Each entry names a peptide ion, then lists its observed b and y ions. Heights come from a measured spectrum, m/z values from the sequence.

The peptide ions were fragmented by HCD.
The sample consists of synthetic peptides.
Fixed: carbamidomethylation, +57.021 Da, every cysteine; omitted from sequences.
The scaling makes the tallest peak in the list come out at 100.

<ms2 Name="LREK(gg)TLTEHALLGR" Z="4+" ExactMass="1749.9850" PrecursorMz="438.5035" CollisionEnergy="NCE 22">
<mz>232.14 270.19 321.19 333.71 345.22 371.71 398.23 399.24 408.22 428.26 448.75 451.59 458.31 469.60 478.78 494.61 505.29 529.35 546.64 555.82 611.83 641.37 666.40 742.42 896.49</mz>
<h>4 10 47 18 21 30 10 8 7 13 98 5 26 6 5 14 88 14 92 100 15 11 8 5 5</h>
<annotation>"y2" "b2" "b4(2+)" "y6(2+)" "y3" "b5(2+)" "y7(2+)" "b3" "b9(3+)" "b6(2+)" "y8(2+)" "y11(3+)" "y4" "b11(3+)" "b7(2+)" "y12(3+)" "y9(2+)" "y5" "y13(3+)" "y10(2+)" "b9(2+)" "b4" "y6" "b5" "y8"</annotation>
</ms2>

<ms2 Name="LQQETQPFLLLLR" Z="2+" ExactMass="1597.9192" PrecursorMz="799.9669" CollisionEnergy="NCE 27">
<mz>175.12 242.15 288.20 370.21 401.29 436.29 499.25 514.37 600.30 627.46 679.40 728.36 743.42 774.52 871.58 999.63 1085.56 1100.68 1198.65 1229.73 1311.73 1357.78</mz>
<h>6 39 10 16 16 2 11 14 6 6 11 9 3 3 100 25 2 37 2 25 1 42</h>
<annotation>"y1" "b2" "y2" "b3" "y3" "y7(2+)" "b4" "y4" "b5" "y5" "y11(2+)" "b6" "y12(2+)" "y6" "y7" "y8" "b9" "y9" "b10" "y10" "b11" "y11"</annotation>
</ms2>

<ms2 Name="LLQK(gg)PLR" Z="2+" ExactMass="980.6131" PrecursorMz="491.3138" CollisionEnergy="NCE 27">
<mz>175.12 227.18 355.23 378.23 385.26 434.77 597.37 627.39 755.45 807.51 868.54</mz>
<h>6 22 8 27 45 32 10 47 100 2 12</h>
<annotation>"y1" "b2" "b3" "y5(2+)" "y3" "y6(2+)" "b4" "y4" "y5" "b6" "y6"</annotation>
</ms2>

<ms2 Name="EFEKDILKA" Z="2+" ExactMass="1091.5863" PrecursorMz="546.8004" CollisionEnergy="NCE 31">
<mz>218.15 277.12 331.23 444.32 482.28 502.28 559.34 649.28 687.44 762.37 816.48 875.45 963.55</mz>
<h>100 16 13 13 21 28 15 30 22 48 43 32 8</h>
<annotation>"y2" "b2" "y3" "y4" "y8(2+)" "b8(2+)" "y5" "b5" "y6" "b6" "y7" "b7" "y8"</annotation>
</ms2>

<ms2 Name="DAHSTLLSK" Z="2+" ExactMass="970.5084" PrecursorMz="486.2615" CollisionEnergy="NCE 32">
<mz>147.11 187.07 234.14 324.13 347.23 393.23 411.16 428.75 460.31 512.21 561.36 625.29 648.39 738.38 785.45 825.41</mz>
<h>32 5 54 34 12 100 11 20 4 16 10 28 61 15 12 4</h>
<annotation>"y1" "b2" "y2" "b3" "y3" "y7(2+)" "b4" "y8(2+)" "y4" "b5" "y5" "b6" "y6" "b7" "y7" "b8"</annotation>
</ms2>

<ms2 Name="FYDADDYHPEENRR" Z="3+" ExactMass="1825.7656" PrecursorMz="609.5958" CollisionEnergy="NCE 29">
<mz>175.12 311.14 400.70 426.17 469.23 550.77 608.28 665.79 701.31 758.82 800.40 840.36</mz>
<h>9 5 4 5 5 34 28 11 43 100 10 34</h>
<annotation>"y1" "b2" "y6(2+)" "b3" "y7(2+)" "y8(2+)" "y9(2+)" "y10(2+)" "y11(2+)" "y12(2+)" "y6" "y13(2+)"</annotation>
</ms2>

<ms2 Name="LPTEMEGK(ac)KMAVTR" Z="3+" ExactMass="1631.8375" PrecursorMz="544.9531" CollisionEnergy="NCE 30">
<mz>175.12 211.14 276.17 353.21 375.24 446.27 466.77 531.29 577.31 596.81 661.33 705.41 711.86 760.38 932.53 1061.58 1192.62</mz>
<h>3 6 3 3 3 9 9 6 19 27 34 8 100 75 6 3 2</h>
<annotation>"y1" "b2" "y2" "y6(2+)" "y3" "y4" "y8(2+)" "y9(2+)" "y5" "y10(2+)" "y11(2+)" "y6" "y12(2+)" "y13(2+)" "y8" "y9" "y10"</annotation>
</ms2>

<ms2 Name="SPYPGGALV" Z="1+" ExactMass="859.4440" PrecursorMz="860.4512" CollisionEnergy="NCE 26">
<mz>185.09 348.16 445.21 502.23 513.30 630.29 676.37 743.37 773.42</mz>
<h>2 4 3 3 100 18 22 23 3</h>
<annotation>"b2" "b3" "b4" "b5" "y6" "b7" "y7" "b8" "y8"</annotation>
</ms2>

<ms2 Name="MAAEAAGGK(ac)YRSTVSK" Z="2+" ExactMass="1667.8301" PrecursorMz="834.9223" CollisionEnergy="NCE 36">
<mz>147.11 203.08 234.14 274.12 333.21 403.16 434.26 474.20 521.29 534.30 562.81 598.33 633.84 677.39 698.36 733.88 769.40 840.46 1010.56 1067.58 1124.61 1195.64 1266.68 1395.72 1435.70 1466.76 1537.80</mz>
<h>13 67 33 67 6 22 3 11 3 2 4 6 11 7 3 9 2 15 9 39 100 94 72 20 3 15 3</h>
<annotation>"y1" "b2" "y2" "b3" "y3" "b4" "y4" "b5" "y5" "y9(2+)" "y10(2+)" "y11(2+)" "y12(2+)" "y6" "y13(2+)" "y14(2+)" "y15(2+)" "y7" "y8" "y9" "y10" "y11" "y12" "y13" "b14" "y14" "y15"</annotation>
</ms2>